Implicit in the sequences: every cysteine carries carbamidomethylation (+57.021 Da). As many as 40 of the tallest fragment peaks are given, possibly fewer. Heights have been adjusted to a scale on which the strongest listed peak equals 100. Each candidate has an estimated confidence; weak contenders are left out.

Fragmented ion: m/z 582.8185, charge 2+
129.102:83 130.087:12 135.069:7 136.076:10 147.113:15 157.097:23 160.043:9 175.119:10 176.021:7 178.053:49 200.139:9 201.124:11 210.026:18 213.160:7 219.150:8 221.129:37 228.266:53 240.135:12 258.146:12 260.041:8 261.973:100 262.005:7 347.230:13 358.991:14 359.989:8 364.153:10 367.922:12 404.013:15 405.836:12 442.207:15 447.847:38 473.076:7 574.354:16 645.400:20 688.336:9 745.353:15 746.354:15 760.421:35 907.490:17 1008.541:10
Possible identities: {"GVTFDAGGISLK": "almost certain, 99%"}
Chemical formula: C52H85N13O17; Calculated mass: 1163.6186 Da; Precursor error: +3.3 ppm; Backbone bonds with an ion: 7 of 11; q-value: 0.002; Neutral mass: 1163.622 Da
Annotated peaks:
147.113,y1
347.230,y3
574.354,y6
645.400,y7
760.421,y8
907.490,y9
1008.541,y10
157.097,b2
258.146,b3
130.087,y1-NH3
240.135,b3-H2O
129.102,a2
364.153,internal-TFD

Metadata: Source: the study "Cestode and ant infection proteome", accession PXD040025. The analysed material came from Temnothorax nylanderi. Haemolymph in ammonium bicarbonate, reduced (DTT), alkylated (iodoacetamide), LysC/trypsin digested, C18 StageTip; nanoLC 50 cm C18, 90 min gradient, Orbitrap Exploris 480 Top20 DDA with HCD. The proteins underwent trypsin digestion. Dissociation method: HCD.